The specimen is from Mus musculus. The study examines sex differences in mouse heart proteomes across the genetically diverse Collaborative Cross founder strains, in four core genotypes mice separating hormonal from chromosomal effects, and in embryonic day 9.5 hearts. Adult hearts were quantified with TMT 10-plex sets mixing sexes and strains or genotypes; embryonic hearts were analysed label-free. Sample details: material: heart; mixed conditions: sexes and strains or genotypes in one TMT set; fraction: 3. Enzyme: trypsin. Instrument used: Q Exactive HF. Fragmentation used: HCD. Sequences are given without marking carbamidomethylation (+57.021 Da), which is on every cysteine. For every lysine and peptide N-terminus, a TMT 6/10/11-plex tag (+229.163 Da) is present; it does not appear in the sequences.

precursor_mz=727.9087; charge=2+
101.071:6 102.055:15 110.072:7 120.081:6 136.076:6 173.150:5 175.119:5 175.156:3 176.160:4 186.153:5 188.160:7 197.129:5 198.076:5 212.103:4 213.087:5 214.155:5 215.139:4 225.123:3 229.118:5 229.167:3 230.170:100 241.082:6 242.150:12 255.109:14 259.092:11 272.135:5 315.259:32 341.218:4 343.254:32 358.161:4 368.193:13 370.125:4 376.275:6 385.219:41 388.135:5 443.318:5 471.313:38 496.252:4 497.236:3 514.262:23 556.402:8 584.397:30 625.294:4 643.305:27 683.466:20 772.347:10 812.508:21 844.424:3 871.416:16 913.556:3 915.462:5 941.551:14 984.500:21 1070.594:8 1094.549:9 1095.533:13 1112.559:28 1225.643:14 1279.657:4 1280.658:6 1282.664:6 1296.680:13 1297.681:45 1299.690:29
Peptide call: IQLVEEELD[-18.0106]R (very likely)
Calculated monoisotopic mass: 1453.7979 Da | Bond coverage: 9 of 9 | Neutral mass: 1453.803 Da
What each peak is:
* 101.071 = imm(Q)
* 102.055 = imm(E)
* 175.119 = y1
* 214.155 = QL-28 internal
* 229.118 = VE internal
* 230.170 = whole tag
* 241.082 = EE-18 internal
* 242.150 = QL internal
* 255.109 = y2-17
* 259.092 = EE internal
* 272.135 = y2
* 315.259 = a1
* 341.218 = QLV internal
* 343.254 = b1
* 358.161 = VEE internal
* 368.193 = y3-17
* 370.125 = EEE-18 internal
* 385.219 = y3
* 388.135 = EEE internal
* 443.318 = a2
* 471.313 = b2
* 496.252 = y4-18
* 497.236 = y4-17
* 514.262 = y4
* 556.402 = a3
* 584.397 = b3
* 625.294 = y5-18
* 643.305 = y5
* 683.466 = b4
* 772.347 = y6
* 812.508 = b5
* 871.416 = y7
* 913.556 = a6
* 941.551 = b6
* 984.500 = y8
* 1070.594 = b7
* 1094.549 = y9-18
* 1095.533 = y9-17
* 1112.559 = y9